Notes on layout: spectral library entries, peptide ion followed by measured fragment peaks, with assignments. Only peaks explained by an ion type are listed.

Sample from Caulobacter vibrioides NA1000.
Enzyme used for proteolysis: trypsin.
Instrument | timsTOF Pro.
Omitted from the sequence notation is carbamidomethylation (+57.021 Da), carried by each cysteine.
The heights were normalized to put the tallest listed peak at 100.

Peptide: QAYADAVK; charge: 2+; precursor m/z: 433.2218
pic 503.28 / 100 y5
pic 602.26 / 63 b6-18
pic 666.35 / 55 y6
pic 531.22 / 50 b5-18
pic 350.13 / 35 int. YAD
pic 421.17 / 32 int. AYAD
pic 737.38 / 25 y7
pic 416.19 / 20 b4-18
pic 258.11 / 16 int. ADA
pic 317.22 / 9 y3
pic 346.14 / 9 b3-17
pic 357.18 / 9 int. ADAV
pic 532.20 / 8 b5-17
pic 701.32 / 7 b7-18
pic 620.27 / 7 b6
pic 246.18 / 7 y2
pic 360.19 / 5 y7-18^2
pic 345.15 / 5 b3-18
How sure: near certain, 99%

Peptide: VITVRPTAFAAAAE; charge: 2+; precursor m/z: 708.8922
pic 1127.66 / 100 b11
pic 1198.69 / 59 b12
pic 635.37 / 17 b13^2
pic 1056.62 / 10 b10
pic 569.37 / 9 b5
pic 838.52 / 9 b8
pic 493.79 / 8 b9^2+i
pic 493.29 / 6 b9^2
pic 559.29 / 4 int. PTAFAA
pic 555.82 / 3 b11-17^2
pic 1204.63 / 3 y12
pic 555.32 / 3 b11-18^2
pic 590.85 / 3 b12-18^2
pic 579.27 / 3 y6
pic 519.81 / 2 b10-18^2
pic 290.14 / 2 y3
pic 290.15 / 2 int. AFA
How sure: near certain, 99%

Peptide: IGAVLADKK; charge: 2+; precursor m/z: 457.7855
pic 801.48 / 100 y8
pic 574.35 / 39 y5
pic 461.27 / 26 y4
pic 744.46 / 26 y7
pic 673.42 / 25 y6
pic 242.15 / 12 b3
pic 372.23 / 9 y3-18
pic 426.31 / 5 a5
pic 454.30 / 3 b5
pic 337.21 / 3 y6^2
How sure: near certain, 99%

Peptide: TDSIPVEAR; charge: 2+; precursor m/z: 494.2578
pic 571.32 / 100 y5
pic 771.44 / 19 y7
pic 286.10 / 12 b3-18
pic 304.11 / 10 b3
pic 684.40 / 6 y6
pic 554.29 / 4 y5-17
pic 474.27 / 4 y4
pic 286.16 / 4 y5^2
How sure: near certain, 99%